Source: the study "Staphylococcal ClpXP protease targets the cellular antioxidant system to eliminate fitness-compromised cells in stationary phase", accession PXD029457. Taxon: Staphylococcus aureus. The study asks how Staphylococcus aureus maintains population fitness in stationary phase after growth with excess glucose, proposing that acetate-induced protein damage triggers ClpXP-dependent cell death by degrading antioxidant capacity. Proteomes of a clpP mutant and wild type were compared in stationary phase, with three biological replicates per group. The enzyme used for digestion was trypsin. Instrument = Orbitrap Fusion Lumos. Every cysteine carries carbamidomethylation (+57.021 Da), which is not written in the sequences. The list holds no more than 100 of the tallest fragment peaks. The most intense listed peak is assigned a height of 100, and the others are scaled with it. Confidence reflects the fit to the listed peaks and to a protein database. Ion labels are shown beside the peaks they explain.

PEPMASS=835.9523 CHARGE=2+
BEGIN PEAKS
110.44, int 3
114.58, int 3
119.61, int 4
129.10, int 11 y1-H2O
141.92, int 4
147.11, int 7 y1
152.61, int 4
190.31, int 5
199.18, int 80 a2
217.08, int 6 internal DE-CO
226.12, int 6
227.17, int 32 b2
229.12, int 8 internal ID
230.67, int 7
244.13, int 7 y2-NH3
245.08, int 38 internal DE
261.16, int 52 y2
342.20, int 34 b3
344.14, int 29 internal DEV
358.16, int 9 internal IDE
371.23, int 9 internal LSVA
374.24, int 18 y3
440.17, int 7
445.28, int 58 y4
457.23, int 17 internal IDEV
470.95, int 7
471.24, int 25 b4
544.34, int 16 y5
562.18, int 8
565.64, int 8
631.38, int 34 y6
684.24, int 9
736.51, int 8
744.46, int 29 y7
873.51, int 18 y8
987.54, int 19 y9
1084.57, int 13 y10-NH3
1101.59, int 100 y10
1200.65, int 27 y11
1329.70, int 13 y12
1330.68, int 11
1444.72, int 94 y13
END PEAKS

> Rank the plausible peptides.
LIDEVNNELSVAINK
Certainty: 99%

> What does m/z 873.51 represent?
m/z 873.51 is assigned as y8, that is, the last 8 residues (ELSVAINK), charge 1+.

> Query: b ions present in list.
b2, b3 and b4.

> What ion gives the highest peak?
For m/z 1101.59, the assignment is y10: the last 10 residues (NNELSVAINK), charge 1+.